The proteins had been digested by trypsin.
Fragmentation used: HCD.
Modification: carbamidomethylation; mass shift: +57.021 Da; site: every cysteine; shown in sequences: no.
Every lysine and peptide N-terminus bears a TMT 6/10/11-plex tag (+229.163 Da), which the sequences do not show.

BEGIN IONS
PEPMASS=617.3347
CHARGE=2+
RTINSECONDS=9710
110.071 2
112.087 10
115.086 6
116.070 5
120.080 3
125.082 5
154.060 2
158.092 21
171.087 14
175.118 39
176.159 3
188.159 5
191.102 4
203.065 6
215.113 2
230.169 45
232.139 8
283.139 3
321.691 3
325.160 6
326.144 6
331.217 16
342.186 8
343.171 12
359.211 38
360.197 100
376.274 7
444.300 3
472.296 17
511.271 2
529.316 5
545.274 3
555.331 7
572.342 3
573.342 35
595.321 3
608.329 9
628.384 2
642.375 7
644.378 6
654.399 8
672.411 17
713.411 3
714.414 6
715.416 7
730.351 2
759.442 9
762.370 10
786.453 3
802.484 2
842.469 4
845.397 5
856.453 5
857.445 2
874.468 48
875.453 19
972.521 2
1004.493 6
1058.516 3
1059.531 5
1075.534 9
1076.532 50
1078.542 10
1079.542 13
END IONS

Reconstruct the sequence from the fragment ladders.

The uncharged mass of the precursor at m/z 617.3347 (2+) is 1232.655 Da.

y ladder (C-terminus first), start = water + proton (19.018):
y1 175.118: +156.100 = R
y2 232.139: +57.021 = G
y3 360.197: +128.058 = Q
y ion 762.370: +402.173 = an unresolved gap
y ion 875.453: +113.083 = L/I
Step from the final y ion to the whole peptide (MH+): 358.21 = E with the terminal +229.16

The b series is read from the N-terminus and starts from a proton (1.007):
b1 359.211: +358.204 = E with the terminal +229.16
b2 472.296: +113.085 = L/I
b3 573.342: +101.046 = T
b4 672.411: +99.069 = V
b5 759.442: +87.031 = S
b6 874.468: +115.026 = D
Taking water and the last b ion from MH+ leaves 341.18 = an unresolved gap

The peptide assignment is ELTVSDQGR, for which the calculated mass is 1232.656 Da. The masses do not tell L from I, so that choice is not read from the ladders.

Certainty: 0.99
Assignments: 360.197 y3, 874.468 b6, 230.169 cleaved tag, 175.118 y1, 359.211 b1, 573.342 b3, 158.092 y1-17, 875.453 y8, 672.411 b4, 472.296 b2, 331.217 a1, 343.171 y3-17, 762.370 y7, 112.087 immonium R-17, 608.329 p-18^2, 759.442 b5, 232.139 y2, 342.186 y3-18, 654.399 b4-18, 555.331 b3-18, 203.065 internal-SD, 856.453 b6-18, 444.300 a2, 857.445 y8-18, 215.113 y2-17